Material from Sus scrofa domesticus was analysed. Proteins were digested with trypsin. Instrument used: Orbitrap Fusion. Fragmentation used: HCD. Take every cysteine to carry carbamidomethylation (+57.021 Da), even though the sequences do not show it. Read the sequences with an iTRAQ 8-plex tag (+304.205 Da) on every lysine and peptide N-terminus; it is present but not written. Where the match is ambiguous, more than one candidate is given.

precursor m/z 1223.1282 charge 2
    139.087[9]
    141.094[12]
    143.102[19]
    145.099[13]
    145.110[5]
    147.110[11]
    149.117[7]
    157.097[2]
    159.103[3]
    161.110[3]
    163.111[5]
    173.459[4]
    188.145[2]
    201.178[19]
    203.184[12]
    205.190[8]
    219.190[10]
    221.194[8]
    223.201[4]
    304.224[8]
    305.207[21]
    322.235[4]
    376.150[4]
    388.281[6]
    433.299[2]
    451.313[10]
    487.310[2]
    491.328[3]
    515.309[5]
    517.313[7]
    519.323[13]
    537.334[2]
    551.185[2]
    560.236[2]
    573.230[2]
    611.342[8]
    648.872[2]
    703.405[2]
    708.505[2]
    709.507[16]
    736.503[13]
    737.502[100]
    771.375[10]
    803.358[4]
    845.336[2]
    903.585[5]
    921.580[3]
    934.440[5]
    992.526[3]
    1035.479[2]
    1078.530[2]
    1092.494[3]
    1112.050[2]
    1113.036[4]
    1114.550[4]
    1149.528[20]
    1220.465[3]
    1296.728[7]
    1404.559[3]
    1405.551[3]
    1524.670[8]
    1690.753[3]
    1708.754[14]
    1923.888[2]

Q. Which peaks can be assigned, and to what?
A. y1 at 451.313 | y2 at 611.342 | y3 at 771.375 | y4 at 934.440 | y5 at 1035.479 | y6 at 1092.494 | y7 at 1149.528 | y10 at 1524.670 | y12 at 1708.754 | b1 at 737.502 | b3 at 921.580 | b6 at 1296.728 | b6 2+ at 648.872 | y12-H2O at 1690.753 | b3-H2O at 903.585 | a1 at 709.507 | cleaved tag at 305.207

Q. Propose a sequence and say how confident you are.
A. KPSPYDGGTYCCK
Probability: 0.99
Other candidates: none close

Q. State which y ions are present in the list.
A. y1, y2, y3, y4, y5, y6, y7, y10 and y12.

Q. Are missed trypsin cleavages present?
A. None present.

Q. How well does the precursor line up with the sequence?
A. m/z calculated: 1223.1371. Resulting error: -7.3 ppm.

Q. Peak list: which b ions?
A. b1, b3 and b6.